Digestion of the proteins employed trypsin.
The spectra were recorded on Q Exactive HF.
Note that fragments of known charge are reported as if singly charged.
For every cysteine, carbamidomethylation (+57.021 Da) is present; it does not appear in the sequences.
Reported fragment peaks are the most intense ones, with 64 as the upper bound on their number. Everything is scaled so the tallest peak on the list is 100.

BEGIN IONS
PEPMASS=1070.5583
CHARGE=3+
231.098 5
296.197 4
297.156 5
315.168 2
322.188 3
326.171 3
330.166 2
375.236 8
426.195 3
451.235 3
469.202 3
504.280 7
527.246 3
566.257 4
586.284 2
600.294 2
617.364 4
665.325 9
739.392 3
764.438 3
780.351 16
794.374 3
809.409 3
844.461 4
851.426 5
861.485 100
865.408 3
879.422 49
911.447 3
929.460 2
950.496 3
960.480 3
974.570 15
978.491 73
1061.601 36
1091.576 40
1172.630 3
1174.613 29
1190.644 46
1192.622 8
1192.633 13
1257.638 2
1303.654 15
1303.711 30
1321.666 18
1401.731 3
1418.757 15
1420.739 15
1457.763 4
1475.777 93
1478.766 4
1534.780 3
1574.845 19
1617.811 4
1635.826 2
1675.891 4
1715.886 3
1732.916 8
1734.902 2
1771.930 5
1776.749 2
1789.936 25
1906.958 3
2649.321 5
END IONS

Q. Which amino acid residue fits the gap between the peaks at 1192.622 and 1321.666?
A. Gap: 129.044 | Match: glutamate (E) | Residue mass: 129.043

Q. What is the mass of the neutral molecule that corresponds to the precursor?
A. 3208.653 Da, the result of (m/z minus 1.00728) times 3.

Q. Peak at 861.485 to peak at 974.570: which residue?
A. They sit 113.085 apart, and that matches leucine or isoleucine (L/I) (residue mass 113.084).

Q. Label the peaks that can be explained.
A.
ion	m/z
y3	375.236
y4	504.280
y5	617.364
y6	764.438
y7	861.485
y8	974.570
y9	1061.601
y10	1190.644
y12	1418.757
y13	1475.777
y14	1574.845
y15	1675.891
y16	1732.916
y17	1789.936
b3	322.188
b4	451.235
b5	566.257
b6	665.325
b7	780.351
b8	879.422
b9	978.491
b10	1091.576
b11	1192.622
b12	1321.666
b13	1420.739
b15	1534.780
b16	1635.826
b17	1734.902
b19	1906.958
y7-NH3	844.461
y10-H2O	1172.630
y12-NH3	1401.731
y13-H2O	1457.763
y16-NH3	1715.886
y17-H2O	1771.930
b9-H2O	960.480
b11-H2O	1174.613
b12-H2O	1303.654
b16-H2O	1617.811
b16-H2O^2	809.409
a8	851.426
a9	950.496
TE internal	231.098
VGGT internal	315.168
TEV internal	330.166

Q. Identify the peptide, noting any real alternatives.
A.
1) LAHEDVDVVITEVGGTVGDIESLPFLETVR 99%

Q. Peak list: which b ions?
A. b3, b4, b5, b6, b7, b8, b9, b10, b11, b12, b13, b15, b16, b17 and b19.

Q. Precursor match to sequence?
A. Using the theoretical m/z of 1070.5574, one obtains an error of +0.9 ppm.